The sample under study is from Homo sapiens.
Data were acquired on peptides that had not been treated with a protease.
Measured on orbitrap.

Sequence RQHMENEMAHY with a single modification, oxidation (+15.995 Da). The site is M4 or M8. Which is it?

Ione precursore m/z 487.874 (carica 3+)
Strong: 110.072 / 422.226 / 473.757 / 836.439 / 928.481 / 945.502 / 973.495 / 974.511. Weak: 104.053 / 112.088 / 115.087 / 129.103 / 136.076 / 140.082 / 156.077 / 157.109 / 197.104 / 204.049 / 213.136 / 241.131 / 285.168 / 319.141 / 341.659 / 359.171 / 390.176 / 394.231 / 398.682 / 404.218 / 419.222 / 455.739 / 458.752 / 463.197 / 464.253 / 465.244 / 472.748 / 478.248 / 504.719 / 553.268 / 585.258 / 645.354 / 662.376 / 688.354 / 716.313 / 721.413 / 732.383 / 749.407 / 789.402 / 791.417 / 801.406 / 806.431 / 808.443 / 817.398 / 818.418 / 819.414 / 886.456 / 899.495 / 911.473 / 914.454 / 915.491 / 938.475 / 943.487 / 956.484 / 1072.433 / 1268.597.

Checked against b5++ at 341.659, b7++ at 463.197 and b4 at 553.268: M8 fits, no fit for M4. It sits on M8: RQHMENEM(+15.99)AHY.

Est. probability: 99%
Annotated peaks:
imm H 110.072
b3 422.226
imm M 104.053
a3 394.231
b4 553.268
imm Y 136.076
y2 319.141
imm R-NH3 112.088
b7++ 463.197
b8 1072.433
b3-H2O 404.218
b2 285.168
b5++ 341.659
b6++ 398.682
y3 390.176